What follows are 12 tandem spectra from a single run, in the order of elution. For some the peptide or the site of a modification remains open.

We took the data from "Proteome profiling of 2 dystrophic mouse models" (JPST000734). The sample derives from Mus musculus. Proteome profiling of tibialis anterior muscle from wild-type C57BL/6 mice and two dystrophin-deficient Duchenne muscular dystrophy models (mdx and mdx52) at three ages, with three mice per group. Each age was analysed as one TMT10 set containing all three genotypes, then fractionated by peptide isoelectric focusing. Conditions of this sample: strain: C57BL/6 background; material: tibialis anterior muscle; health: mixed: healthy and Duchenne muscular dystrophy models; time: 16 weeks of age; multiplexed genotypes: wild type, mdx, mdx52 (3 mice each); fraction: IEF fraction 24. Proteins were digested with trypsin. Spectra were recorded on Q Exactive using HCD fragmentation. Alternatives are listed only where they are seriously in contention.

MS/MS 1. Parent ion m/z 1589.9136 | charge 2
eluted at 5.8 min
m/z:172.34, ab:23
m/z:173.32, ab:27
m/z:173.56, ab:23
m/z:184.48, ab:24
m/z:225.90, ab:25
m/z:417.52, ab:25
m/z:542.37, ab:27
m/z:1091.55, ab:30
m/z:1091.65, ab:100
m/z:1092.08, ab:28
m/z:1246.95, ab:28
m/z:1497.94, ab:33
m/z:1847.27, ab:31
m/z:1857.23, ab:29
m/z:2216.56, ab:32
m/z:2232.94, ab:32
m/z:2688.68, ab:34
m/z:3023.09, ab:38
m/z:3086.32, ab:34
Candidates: unknown

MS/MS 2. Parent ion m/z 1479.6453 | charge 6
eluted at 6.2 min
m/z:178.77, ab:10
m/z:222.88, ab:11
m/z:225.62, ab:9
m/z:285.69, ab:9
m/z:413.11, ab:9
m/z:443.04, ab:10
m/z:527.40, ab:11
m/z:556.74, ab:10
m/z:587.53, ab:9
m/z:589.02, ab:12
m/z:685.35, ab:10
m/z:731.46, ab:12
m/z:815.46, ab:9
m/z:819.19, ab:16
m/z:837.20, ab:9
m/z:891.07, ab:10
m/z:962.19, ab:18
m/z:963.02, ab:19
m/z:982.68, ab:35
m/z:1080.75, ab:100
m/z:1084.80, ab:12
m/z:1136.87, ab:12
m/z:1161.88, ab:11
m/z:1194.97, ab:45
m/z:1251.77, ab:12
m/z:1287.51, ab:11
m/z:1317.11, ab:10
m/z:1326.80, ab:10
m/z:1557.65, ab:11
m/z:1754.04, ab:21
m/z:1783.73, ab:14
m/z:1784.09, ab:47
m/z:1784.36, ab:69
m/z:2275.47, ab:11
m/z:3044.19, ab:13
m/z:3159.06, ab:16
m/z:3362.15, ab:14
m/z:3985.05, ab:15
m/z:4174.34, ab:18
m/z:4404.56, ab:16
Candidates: no reliable match

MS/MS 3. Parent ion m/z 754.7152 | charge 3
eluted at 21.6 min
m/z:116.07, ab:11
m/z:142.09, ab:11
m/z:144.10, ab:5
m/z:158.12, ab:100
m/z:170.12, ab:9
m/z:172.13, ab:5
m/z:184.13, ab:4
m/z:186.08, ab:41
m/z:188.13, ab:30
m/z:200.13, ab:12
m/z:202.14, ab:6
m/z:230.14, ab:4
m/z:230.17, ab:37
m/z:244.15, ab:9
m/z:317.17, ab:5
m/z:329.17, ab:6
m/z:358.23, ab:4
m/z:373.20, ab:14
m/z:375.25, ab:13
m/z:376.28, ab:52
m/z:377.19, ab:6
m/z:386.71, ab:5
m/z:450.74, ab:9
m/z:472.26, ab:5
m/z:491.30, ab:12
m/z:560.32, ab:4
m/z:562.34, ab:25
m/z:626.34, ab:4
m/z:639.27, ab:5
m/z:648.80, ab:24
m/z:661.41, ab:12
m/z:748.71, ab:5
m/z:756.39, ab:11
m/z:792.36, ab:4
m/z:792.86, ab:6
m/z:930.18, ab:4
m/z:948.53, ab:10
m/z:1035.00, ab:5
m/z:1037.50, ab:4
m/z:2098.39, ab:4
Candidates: unknown

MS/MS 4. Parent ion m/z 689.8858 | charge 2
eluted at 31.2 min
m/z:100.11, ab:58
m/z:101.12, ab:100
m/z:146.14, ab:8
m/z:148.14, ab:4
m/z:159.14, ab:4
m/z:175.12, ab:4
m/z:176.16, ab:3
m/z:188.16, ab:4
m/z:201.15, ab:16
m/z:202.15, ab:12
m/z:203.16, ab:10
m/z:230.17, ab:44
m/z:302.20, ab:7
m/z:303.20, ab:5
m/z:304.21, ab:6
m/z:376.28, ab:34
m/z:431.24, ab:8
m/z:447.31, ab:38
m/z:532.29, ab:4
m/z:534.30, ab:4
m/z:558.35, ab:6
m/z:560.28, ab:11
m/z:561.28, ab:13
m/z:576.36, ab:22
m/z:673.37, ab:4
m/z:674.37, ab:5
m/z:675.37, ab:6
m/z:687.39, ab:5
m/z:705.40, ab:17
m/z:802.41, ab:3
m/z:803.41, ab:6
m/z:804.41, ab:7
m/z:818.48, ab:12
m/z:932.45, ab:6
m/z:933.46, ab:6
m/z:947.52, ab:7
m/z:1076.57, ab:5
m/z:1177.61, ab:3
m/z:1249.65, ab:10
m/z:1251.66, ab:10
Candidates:
- (tmt)-EMAIEEAK(tmt): 60%
- (tmt)-EMAEIEAK(tmt): 5%
The order of two neighbouring residues is in doubt.
Fragment annotation for the first candidate:
ion	m/z
y1	376.28
y2	447.31
y3	576.36
y4	705.40
y5	818.48
b5	803.41
b6	932.45
y3-H2O	558.35
y4-H2O	687.39
whole tag	230.17
b6 M+1	933.46

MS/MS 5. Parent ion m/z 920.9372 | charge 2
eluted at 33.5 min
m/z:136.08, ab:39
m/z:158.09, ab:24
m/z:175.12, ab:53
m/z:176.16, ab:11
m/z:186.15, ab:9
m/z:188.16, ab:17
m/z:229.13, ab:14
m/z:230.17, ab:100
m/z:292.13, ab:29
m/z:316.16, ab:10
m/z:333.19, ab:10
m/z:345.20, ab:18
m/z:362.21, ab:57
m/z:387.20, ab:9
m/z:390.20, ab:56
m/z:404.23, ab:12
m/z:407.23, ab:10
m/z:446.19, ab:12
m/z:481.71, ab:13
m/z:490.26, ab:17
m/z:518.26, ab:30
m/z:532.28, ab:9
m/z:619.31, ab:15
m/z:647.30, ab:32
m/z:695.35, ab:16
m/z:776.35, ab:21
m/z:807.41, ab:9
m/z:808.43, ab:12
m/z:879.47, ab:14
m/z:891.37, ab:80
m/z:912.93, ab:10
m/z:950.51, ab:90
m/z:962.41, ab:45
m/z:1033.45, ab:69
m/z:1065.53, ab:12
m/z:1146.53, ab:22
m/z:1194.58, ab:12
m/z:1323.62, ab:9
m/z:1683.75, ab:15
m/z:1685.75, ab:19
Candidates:
- (tmt)-C(cam)QEEDAAIYQASAR: 99%
Theoretical neutral mass: 1839.8624 Da
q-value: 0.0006
Order not fixed by the main ion series: S12-A13
Fragment annotation:
ion	m/z
y1	175.12
y3	333.19
y4	404.23
y5	532.28
y6	695.35
y7	808.43
y8	879.47
y9	950.51
y10	1065.53
y11	1194.58
y12	1323.62
b1	390.20
b2	518.26
b3	647.30
b4	776.35
b5	891.37
b6	962.41
b7	1033.45
b8	1146.53
y1-NH3	158.09
y2-NH3	229.13
y3-NH3	316.16
y4-NH3	387.20
a1	362.21
a2	490.26
a3	619.31
internal YQ	292.13
imm Y	136.08
whole tag	230.17

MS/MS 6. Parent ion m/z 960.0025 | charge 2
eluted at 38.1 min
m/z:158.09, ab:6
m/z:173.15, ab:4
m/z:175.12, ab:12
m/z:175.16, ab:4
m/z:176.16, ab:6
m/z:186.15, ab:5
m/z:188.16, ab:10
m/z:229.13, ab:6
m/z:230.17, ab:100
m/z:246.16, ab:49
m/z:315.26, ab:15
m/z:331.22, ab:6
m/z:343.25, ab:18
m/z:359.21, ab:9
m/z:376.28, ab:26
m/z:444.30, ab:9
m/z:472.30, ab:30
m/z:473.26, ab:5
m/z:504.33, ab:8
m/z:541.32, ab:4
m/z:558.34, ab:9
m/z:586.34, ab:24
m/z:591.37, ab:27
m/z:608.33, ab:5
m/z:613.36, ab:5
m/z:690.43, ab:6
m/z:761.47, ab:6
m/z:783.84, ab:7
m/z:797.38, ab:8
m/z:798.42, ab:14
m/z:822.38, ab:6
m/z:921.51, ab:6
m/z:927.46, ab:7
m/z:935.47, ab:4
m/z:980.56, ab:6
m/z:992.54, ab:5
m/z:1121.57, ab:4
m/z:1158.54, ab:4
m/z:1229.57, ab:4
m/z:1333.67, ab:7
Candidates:
- (tmt)-LENPDEAC(cam)AVSQK(tmt): 99%
Theoretical neutral mass: 1917.9872 Da
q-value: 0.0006
Order not fixed by the main ion series: P4-D5
Fragment annotation:
ion	m/z
y1	376.28
y2	504.33
y3	591.37
y4	690.43
y5	761.47
y6	921.51
y7	992.54
y10	1333.67
b1	343.25
b2	472.30
b3	586.34
b5	798.42
b6	927.46
b8	1158.54
b9	1229.57
a1	315.26
a2	444.30
a3	558.34
whole tag	230.17

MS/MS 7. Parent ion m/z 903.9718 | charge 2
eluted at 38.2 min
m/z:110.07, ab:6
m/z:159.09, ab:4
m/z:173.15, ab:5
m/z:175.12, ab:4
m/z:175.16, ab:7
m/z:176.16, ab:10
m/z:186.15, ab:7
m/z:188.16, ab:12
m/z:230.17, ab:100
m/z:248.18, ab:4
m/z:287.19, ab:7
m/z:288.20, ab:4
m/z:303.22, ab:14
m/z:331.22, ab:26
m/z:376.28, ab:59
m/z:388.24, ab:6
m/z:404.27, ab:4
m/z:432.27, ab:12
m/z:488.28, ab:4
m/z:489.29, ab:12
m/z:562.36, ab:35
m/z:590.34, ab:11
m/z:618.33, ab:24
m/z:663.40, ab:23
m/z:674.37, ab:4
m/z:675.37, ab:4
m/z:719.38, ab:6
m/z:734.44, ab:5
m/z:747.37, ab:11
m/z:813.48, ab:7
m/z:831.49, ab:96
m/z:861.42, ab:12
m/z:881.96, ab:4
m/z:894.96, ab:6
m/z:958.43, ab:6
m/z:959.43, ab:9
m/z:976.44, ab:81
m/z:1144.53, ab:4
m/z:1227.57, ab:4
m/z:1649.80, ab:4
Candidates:
- (tmt)-TTGEENDPATWK(tmt): 99%
Theoretical neutral mass: 1805.9201 Da
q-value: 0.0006
Order not fixed by the main ion series: none
Fragment annotation:
ion	m/z
y1	376.28
y2	562.36
y3	663.40
y4	734.44
y5	831.49
b1	331.22
b2	432.27
b3	489.29
b4	618.33
b5	747.37
b6	861.42
b7	976.44
b9	1144.53
y5-H2O	813.48
b7-H2O	958.43
b10-H2O	1227.57
a1	303.22
a2	404.27
a4	590.34
a5	719.38
prec-H2O²⁺	894.96
imm W	159.09
whole tag	230.17

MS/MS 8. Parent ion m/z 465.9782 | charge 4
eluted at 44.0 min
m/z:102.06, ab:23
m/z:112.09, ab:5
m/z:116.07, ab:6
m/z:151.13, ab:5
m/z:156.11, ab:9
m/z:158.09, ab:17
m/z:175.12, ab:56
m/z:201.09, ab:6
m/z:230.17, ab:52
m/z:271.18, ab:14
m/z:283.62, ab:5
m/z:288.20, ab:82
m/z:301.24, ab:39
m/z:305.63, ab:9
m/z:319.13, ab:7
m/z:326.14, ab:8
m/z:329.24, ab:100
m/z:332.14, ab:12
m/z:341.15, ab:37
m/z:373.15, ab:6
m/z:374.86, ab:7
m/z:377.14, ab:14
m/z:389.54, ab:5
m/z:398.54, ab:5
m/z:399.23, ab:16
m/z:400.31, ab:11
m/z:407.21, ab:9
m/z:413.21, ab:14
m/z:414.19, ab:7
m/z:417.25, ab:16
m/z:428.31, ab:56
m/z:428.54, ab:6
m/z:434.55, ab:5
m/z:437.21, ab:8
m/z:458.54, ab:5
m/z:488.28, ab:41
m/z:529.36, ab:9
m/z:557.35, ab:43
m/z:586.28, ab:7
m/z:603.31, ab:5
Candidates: not identified

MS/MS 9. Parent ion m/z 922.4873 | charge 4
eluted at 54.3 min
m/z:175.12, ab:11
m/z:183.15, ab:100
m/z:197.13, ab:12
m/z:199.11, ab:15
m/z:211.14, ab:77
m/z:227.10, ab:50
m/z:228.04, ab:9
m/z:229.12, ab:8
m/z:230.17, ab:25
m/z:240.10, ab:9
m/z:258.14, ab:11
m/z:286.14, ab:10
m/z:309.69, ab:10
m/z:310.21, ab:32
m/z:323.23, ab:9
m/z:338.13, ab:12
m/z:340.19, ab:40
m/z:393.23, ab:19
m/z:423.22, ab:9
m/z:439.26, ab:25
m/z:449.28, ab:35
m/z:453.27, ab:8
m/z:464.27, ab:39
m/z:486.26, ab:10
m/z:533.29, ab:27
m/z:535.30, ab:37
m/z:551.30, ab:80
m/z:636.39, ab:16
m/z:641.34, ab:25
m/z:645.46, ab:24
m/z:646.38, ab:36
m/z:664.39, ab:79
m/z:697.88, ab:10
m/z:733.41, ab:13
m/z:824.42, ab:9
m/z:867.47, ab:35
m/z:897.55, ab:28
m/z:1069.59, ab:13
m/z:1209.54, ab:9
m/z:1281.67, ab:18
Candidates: no confident match

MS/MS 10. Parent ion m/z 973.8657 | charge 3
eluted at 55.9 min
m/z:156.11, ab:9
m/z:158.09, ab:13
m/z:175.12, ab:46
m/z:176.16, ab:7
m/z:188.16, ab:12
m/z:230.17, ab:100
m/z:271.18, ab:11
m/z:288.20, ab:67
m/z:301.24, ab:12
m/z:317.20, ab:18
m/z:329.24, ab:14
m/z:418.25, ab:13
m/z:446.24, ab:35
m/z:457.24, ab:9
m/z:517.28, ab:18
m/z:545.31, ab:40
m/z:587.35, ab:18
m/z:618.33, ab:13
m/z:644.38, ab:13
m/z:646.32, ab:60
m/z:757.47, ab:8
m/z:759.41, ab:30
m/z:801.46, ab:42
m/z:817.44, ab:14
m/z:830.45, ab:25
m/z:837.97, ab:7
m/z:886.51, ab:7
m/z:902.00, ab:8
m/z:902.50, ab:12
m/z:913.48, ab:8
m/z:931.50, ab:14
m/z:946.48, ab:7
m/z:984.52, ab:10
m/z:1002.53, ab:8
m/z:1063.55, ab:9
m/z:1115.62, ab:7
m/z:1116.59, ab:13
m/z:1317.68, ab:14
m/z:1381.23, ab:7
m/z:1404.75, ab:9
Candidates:
- (tmt)-SEAELATALSDK(tmt)QGLETEVAELR selected as M+1: 90%
Theoretical neutral mass: 2917.5650 Da
Order not fixed by the main ion series: S10-D11, G14-L15, T17-E18, V19-E21
Fragment annotation:
ion	m/z
y1	175.12
y2	288.20
y5	587.35
y7	817.44
y8	946.48
y10	1116.59
y12²⁺	801.46
b1	317.20
b2	446.24
b3	517.28
b4	646.32
b5	759.41
b6	830.45
b7	931.50
b8	1002.53
b9	1115.62
b11	1317.68
b12²⁺	837.97
b13²⁺	902.00
y1-NH3	158.09
y2-NH3	271.18
b7-H2O	913.48
b8-H2O	984.52
a2	418.25
a4	618.33
whole tag	230.17
b13²⁺ M+1	902.50

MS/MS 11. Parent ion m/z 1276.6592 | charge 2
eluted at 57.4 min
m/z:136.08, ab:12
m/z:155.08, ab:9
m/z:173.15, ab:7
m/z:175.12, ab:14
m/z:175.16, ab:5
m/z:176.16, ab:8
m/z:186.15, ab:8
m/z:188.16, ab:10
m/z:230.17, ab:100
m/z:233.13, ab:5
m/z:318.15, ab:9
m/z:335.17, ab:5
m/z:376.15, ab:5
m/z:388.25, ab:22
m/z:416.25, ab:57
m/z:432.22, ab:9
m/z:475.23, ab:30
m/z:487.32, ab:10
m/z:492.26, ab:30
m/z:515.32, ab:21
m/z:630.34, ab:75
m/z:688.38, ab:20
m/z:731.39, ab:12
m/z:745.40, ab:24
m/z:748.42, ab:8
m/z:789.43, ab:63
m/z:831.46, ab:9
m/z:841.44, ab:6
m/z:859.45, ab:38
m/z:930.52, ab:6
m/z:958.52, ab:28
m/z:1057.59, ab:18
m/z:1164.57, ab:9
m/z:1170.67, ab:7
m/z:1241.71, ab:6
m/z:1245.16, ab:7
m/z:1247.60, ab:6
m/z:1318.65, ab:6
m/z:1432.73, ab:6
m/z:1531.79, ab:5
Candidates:
- (tmt)-WVDTQVVLAM(ox)PYDTPVPGYR: 99%
Theoretical neutral mass: 2551.2984 Da
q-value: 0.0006
Order not fixed by the main ion series: P11-D13, P15-V16, P17-Y19
Fragment annotation:
ion	m/z
y1	175.12
y4	492.26
y6	688.38
y7	789.43
y10	1164.57
b1	416.25
b2	515.32
b3	630.34
b4	731.39
b5	859.45
b6	958.52
b7	1057.59
b8	1170.67
b9	1241.71
y4-NH3	475.23
y11-CH4SO	1247.60
y12-CH4SO	1318.65
b5-H2O	841.44
a1	388.25
a2	487.32
a5	831.46
a6	930.52
internal PG	155.08
internal PGY	318.15
internal PYD	376.15
imm Y	136.08
whole tag	230.17

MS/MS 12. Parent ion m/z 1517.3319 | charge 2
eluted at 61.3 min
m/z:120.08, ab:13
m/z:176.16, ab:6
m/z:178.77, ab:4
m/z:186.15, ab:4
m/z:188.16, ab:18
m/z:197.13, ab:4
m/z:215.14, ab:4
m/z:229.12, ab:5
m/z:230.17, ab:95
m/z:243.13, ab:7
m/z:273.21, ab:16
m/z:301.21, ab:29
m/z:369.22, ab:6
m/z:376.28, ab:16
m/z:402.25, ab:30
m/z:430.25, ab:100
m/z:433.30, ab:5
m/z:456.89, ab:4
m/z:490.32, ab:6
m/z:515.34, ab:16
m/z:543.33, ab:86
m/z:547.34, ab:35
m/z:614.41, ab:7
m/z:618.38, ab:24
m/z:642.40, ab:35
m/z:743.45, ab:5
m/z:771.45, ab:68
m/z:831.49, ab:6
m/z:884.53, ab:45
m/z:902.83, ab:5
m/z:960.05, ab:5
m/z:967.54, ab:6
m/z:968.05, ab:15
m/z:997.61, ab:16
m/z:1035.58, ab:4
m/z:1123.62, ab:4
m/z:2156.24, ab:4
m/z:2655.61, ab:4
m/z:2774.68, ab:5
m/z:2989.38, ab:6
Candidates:
- (tmt)-AELVEIIVETEAQTGVSGFNVAGGGK(tmt): 99%
Theoretical neutral mass: 3032.6436 Da
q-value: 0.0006
Order not fixed by the main ion series: V8-S17, G18-F19, N20-V21
Fragment annotation:
ion	m/z
y1	376.28
y2	433.30
y3	490.32
y4	547.34
y5	618.38
y7	831.49
y9	1035.58
b1	301.21
b2	430.25
b3	543.33
b4	642.40
b5	771.45
b6	884.53
b7	997.61
a1	273.21
a2	402.25
a3	515.34
a4	614.41
a5	743.45
internal EL-CO	215.14
internal VE	229.12
internal EL	243.13
imm F	120.08
whole tag	230.17